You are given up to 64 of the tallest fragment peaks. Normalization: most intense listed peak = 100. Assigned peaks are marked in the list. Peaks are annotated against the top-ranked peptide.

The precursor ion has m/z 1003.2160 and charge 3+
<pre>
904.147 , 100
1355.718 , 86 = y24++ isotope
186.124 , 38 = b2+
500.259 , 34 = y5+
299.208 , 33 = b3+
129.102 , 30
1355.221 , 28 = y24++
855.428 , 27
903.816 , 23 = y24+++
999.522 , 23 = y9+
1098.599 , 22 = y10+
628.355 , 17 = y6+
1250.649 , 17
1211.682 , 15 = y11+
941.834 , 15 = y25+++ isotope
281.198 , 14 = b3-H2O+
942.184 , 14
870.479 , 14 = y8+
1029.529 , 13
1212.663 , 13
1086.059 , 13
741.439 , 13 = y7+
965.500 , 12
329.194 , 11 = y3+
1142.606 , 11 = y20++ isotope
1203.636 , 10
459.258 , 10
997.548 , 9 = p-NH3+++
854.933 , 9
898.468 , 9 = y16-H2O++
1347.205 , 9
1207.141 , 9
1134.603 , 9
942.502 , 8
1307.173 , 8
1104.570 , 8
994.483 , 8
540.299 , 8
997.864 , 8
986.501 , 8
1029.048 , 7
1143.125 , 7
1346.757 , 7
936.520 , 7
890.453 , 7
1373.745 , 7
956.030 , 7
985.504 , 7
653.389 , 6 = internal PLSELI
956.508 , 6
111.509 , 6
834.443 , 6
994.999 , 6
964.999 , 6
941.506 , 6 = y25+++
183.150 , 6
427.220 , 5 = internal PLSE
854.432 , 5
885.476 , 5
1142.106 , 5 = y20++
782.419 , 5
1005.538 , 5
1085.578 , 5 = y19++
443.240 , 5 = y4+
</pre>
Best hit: GKIPLSELIENKDDMIIVEELKGNPGR - 0.99
Mods: none | Elemental formula: C131H223N35O43S | Monoisotopic mass: 3006.6060 Da | Explained intensity: 49% | Backbone bonds with an ion: 13 of 26 | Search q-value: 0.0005 | Species: Methanococcus maripaludis | Measured neutral mass: 3006.626 Da | Order taken from the database: G1-K2, P4-E7, I9-I16, P25-R27

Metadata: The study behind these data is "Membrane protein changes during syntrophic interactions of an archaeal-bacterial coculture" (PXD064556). The study covers Nitratidesulfovibrio vulgaris str. Hildenborough and Methanococcus maripaludis S2. Conditions of this sample: treatment: monoculture; material: whole cells; medium: CCMA medium, anaerobic, 37 °C; time: stationary phase. Enzyme used for proteolysis: trypsin. Fragmentation: HCD; instrument: Orbitrap Exploris 480.